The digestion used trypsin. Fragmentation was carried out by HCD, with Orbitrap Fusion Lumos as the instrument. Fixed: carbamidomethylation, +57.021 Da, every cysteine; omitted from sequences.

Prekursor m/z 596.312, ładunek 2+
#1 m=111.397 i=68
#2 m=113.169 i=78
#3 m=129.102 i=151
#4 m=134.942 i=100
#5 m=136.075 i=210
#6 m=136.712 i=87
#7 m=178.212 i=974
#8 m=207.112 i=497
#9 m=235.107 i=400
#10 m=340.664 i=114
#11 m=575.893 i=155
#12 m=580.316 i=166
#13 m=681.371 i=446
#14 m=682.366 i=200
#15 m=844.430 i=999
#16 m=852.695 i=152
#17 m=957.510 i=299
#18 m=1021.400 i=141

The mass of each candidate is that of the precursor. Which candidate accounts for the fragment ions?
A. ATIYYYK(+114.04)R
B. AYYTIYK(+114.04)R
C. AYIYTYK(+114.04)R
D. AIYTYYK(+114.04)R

C
The matched b and y ions number 1 for A, 3 for B, 5 for C and 2 for D.

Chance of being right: 0.99
Peaks accounted for: immonium Y 136.075; a2+ 207.112; b2+ 235.107; y3+ 580.316; y4+ 681.371; y5+ 844.430; y6+ 957.510